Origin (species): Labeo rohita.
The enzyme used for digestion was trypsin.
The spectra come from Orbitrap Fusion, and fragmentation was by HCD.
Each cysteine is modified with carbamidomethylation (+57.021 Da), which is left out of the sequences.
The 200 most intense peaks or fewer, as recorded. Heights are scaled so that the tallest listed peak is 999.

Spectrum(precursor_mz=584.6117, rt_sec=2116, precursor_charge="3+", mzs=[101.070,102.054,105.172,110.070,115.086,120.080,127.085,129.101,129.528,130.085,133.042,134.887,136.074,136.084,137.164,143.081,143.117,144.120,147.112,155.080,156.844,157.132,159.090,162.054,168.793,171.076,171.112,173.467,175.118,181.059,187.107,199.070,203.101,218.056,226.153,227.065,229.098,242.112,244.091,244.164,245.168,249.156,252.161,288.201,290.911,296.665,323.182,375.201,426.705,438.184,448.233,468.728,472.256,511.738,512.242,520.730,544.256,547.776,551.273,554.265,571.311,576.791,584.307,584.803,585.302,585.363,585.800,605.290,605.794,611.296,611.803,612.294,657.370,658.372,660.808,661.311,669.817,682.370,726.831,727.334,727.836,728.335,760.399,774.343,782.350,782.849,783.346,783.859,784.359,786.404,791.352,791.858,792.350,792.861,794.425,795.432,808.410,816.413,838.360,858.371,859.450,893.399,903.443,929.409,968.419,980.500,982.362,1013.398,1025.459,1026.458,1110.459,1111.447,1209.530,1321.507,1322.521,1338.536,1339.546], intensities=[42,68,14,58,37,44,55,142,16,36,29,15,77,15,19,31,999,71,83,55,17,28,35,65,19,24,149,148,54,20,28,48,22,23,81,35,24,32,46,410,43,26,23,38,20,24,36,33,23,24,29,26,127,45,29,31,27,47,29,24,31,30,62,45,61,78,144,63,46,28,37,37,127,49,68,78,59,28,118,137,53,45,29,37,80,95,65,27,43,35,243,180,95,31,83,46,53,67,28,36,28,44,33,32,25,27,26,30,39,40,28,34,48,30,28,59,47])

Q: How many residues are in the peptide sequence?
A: It has 15 residues.

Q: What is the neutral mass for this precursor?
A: Using (m/z − 1.00728) × 3, the mass is 1750.813 Da.

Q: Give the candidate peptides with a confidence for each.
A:
- GIEDQDNWHGKPMPK [0.99]

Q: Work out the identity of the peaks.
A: y1 147.112; y2 244.164; y3 375.201; y4 472.256; y6 657.370; y7 794.425; y8 980.500; y9^2 547.776; y10^2 605.290; y12^2 726.831; y13^2 791.352; b2 171.112; y1-18 129.101; y1-17 130.085; y2-18 226.153; y11-17^2 660.808; y13-18^2 782.350; a2 143.117; internal PM 229.098; internal DQ 244.091; internal HGK 323.182; internal NWH 438.184; imm(Q) 101.070; imm(E) 102.054; imm(H) 110.070; imm(W) 159.090; a2 isotope 144.120; y2 isotope 245.168; y10^2 isotope 605.794; y6 isotope 658.372; y11-17^2 isotope 661.311; y12^2 isotope 727.334; y12^2 2nd isotope 727.836; y12^2 3rd isotope 728.335; y13-18^2 isotope 782.849; y13-18^2 2nd isotope 783.346; y13^2 isotope 791.858; y7 isotope 795.432

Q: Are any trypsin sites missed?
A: No, none.

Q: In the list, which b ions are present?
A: b2.

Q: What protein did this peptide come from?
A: Leucine-rich repeat-containing protein 23 (ROHU_022979, A0A498MUR7), residues 510 to 524 (other genes whose proteins hold it: 2).

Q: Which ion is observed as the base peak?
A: For m/z 143.117, the assignment is a2: the first 2 residues (GI), charge 1+, minus CO.